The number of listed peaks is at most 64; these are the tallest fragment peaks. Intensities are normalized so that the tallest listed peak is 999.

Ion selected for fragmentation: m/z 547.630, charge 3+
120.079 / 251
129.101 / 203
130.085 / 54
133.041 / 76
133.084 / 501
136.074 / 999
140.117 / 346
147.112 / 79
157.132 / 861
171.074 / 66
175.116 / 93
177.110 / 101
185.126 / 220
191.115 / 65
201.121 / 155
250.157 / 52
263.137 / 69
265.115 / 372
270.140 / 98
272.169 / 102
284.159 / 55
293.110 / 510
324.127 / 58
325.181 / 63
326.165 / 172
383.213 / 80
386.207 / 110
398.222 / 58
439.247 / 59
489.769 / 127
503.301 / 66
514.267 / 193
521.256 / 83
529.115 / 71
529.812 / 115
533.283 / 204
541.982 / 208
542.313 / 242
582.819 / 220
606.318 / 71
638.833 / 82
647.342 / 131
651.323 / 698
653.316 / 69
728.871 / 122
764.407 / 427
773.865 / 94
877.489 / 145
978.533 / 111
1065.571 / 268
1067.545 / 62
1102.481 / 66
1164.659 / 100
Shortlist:
1) ALYEVSTLLHQNPR (99%)
Intensity explained: 63%; Bond coverage: 12 of 13; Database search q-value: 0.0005; Observed mass: 1639.868 Da; Residues the ladder does not order: A1-L2
Matched peaks:
  136.074 Y immonium
  157.132 a_2
  651.323 y_5
  293.110 int YE
  764.407 y_6
  265.115 int YE-CO
  1065.571 y_9
  582.819 y_10++
  185.126 b_2
  533.283 y_9++
  514.267 y_4
  326.165 y_5++
  877.489 y_7
  647.342 y_11++
  489.769 y_8++
  728.871 y_12++
  978.533 y_8
  386.207 y_3
  272.169 y_2
  175.116 y_1
  638.833 y_11-NH3++
  439.247 y_7++

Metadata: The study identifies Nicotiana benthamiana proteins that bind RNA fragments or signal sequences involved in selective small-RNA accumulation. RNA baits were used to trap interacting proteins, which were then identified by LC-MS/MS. RNA-centric pull-down of plant proteins with RNA fragment baits; proteomic LC-MS/MS on an Orbitrap Exploris 480. Recorded for this sample: organism: Nicotiana benthamiana. Proteins were cut into peptides with trypsin. MS2 spectra: HCD, acquired on Orbitrap Exploris 480.